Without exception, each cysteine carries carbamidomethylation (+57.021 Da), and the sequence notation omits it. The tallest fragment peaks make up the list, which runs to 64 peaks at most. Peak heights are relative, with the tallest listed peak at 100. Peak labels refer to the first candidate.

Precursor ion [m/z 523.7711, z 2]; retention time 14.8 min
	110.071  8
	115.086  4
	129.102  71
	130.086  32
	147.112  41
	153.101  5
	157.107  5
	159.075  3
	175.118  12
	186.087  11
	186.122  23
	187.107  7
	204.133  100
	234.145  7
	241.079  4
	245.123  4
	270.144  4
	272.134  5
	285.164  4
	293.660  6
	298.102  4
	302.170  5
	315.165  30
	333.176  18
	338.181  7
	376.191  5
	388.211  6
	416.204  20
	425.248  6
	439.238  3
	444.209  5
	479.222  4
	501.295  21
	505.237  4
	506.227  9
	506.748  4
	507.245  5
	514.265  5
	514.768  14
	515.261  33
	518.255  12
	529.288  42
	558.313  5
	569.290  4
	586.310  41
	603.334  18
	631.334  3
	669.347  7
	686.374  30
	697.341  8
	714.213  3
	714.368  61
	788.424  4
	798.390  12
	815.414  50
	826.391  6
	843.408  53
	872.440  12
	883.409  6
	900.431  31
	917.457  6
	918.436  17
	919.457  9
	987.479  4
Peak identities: y1 = 147.112; y2 = 204.133; y3 = 333.176; y5 = 518.255; y6 = 631.334; b3 = 285.164; b4 = 416.204; b5 = 529.288; b6 = 586.310; b6^2 = 293.660; b7 = 714.368; b8 = 843.408; b9 = 900.431; y1-H2O = 129.102; y1-NH3 = 130.086; y2-H2O = 186.122; y2-NH3 = 187.107; y3-H2O = 315.165; y4-NH3 = 444.209; b6-NH3 = 569.290; b7-NH3 = 697.341; b8-NH3 = 826.391; b9-NH3 = 883.409; a4 = 388.211; a5 = 501.295; a6 = 558.313; a7 = 686.374; a8 = 815.414; a9 = 872.440; parent-H2O^2 = 514.768; parent-NH3^2 = 515.261; internal GQ = 186.087
Leading candidate: RGAMLGQEGK
Posterior probability: 99%
Modified residues: none; Monoisotopic mass: 1045.5339 Da; Explained intensity: 80%; Cleavages seen: 7 of 9; Precursor neutral mass: 1045.528 Da; Residues whose order the peaks leave open: R1-A3

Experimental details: Digestion protease: trypsin. Fragmentation was carried out by HCD, with Orbitrap Exploris 480 as the instrument.